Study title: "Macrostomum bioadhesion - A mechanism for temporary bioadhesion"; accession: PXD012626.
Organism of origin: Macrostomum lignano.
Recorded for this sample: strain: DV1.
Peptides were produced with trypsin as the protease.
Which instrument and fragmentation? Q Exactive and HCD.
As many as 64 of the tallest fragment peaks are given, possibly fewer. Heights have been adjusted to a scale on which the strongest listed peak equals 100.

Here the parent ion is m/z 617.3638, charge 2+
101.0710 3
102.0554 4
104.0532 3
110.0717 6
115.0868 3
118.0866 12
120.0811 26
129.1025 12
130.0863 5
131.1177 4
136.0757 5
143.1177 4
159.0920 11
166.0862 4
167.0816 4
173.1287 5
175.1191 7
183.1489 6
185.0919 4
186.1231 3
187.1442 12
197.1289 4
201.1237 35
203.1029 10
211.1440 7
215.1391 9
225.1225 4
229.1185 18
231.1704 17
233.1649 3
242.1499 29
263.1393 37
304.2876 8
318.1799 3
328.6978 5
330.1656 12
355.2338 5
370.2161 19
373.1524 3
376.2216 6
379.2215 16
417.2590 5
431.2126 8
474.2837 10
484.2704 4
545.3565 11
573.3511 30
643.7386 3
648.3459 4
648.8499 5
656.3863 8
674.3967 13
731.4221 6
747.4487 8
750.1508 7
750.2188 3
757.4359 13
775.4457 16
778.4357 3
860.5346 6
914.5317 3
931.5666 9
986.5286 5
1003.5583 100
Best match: RLFGVTTLDIV (high, 99%)
Mass error: +0.1 ppm; Explained intensity: 62%; Backbone bonds with an ion: 7 of 10; Observed mass: 1232.713 Da; Peptide ends: one end was not made by the enzyme
Assigned peaks:
118.0866 y1
231.1704 y2
417.2590 b3
474.2837 b4
573.3511 b5
674.3967 b6
775.4457 b7
1003.5583 b9
656.3863 b6-18
328.6978 b6-18(2+)
757.4359 b7-18
379.2215 b7-18(2+)
986.5286 b9-17
545.3565 a5
747.4487 a7
173.1287 VT-28 internal
185.0919 TT-18 internal
187.1442 TL-28 internal
197.1289 TL-18 internal
201.1237 VT internal
203.1029 TT internal
215.1391 TL internal
229.1185 LD internal
318.1799 LFG internal
330.1656 TLD internal
431.2126 TTLD internal
120.0811 immonium F